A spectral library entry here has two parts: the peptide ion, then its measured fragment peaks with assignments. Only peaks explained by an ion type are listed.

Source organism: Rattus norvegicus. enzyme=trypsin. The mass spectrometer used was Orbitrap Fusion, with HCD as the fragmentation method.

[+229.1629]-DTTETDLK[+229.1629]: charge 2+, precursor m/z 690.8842
    230.170 : 99 [whole tag]
    345.197 : 61 [b1]
    376.276 : 47 [y1]
    418.250 : 17 [a2]
    446.245 : 22 [b2]
    489.360 : 92 [y2]
    519.298 : 12 [a3]
    547.293 : 20 [b3]
    604.387 : 15 [y3]
    648.340 : 19 [a4]
    676.335 : 33 [b4]
    681.880 : 10 [precursor-H2O^2]
    705.434 : 23 [y4]
    749.388 : 8 [a5]
    777.384 : 11 [b5]
    834.476 : 11 [y5]
    874.399 : 12 [b6-H2O]
    892.409 : 100 [b6]
    935.524 : 11 [y6]
    1005.493 : 18 [b7]
    1036.571 : 20 [y7]
Confidence: very high, 99%

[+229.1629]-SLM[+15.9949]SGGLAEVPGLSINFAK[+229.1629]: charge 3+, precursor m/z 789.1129
    120.081 : 11 [Imm-F]
    155.081 : 21 [int PG]
    201.087 : 13 [int AE]
    230.170 : 43 [whole tag]
    268.166 : 13 [int PGL]
    317.202 : 9 [b1]
    355.197 : 14 [int PGLS]
    376.276 : 45 [y1]
    430.287 : 11 [b2]
    447.313 : 49 [y2]
    577.322 : 13 [b3]
    594.382 : 34 [y3]
    708.425 : 51 [y4]
    714.399 : 23 [b6-CH4SO]
    721.377 : 7 [b5]
    778.397 : 100 [b6]
    821.508 : 12 [y5]
    827.483 : 19 [b7-CH4SO]
    863.487 : 8 [a7]
    891.481 : 31 [b7]
    898.521 : 20 [b8-CH4SO]
    908.540 : 23 [y6]
    962.518 : 26 [b8]
    1027.562 : 52 [b9-CH4SO]
    1063.566 : 11 [a9]
    1078.646 : 10 [y8]
    1091.560 : 46 [b9]
    1126.630 : 13 [b10-CH4SO]
    1175.699 : 48 [y9]
    1190.629 : 17 [b10]
Confidence: very high, 99%

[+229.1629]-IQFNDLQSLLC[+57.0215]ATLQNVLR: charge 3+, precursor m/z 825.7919
    120.081 : 7 [Imm-F]
    175.119 : 19 [y1]
    198.087 : 10 [int QS-H2O]
    201.123 : 5 [int SL]
    216.098 : 4 [int QS]
    230.170 : 11 [whole tag]
    242.150 : 5 [int LQ]
    262.118 : 4 [int FN]
    271.177 : 4 [y2-NH3]
    288.203 : 7 [y2]
    315.112 : 8 [int C[+57.0215]AT-H2O]
    315.260 : 4 [a1]
    333.123 : 5 [int C[+57.0215]AT]
    343.254 : 14 [b1]
    377.146 : 4 [int FND]
    471.313 : 31 [b2]
    501.314 : 9 [y4]
    618.382 : 12 [b3]
    629.374 : 16 [y5]
    732.424 : 8 [b4]
    742.457 : 9 [y6]
    830.426 : 5 [b5-NH3]
    843.504 : 20 [y7]
    847.452 : 100 [b5]
    914.542 : 19 [y8]
    960.536 : 35 [b6]
    1074.572 : 35 [y9]
    1088.594 : 11 [b7]
    1157.615 : 21 [b8-H2O]
    1175.626 : 8 [b8]
    1187.656 : 20 [y10]
    1387.771 : 6 [y12]
Confidence: very high, 99%

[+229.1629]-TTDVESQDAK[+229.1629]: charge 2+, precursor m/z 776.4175
    230.170 : 100 [whole tag]
    303.223 : 14 [a1]
    331.218 : 24 [b1]
    376.276 : 25 [y1]
    432.266 : 10 [b2]
    447.313 : 64 [y2]
    529.282 : 6 [b3-H2O]
    547.292 : 88 [b3]
    562.339 : 10 [y3]
    618.366 : 4 [a4]
    646.361 : 18 [b4]
    690.397 : 5 [y4]
    862.435 : 5 [b6]
    906.473 : 13 [y6]
    962.497 : 5 [a7]
    990.492 : 6 [b7]
    1005.540 : 14 [y7]
    1087.506 : 4 [b8-H2O]
    1105.518 : 31 [b8]
    1176.554 : 5 [b9]
    1221.613 : 6 [y9]
Confidence: very high, 99%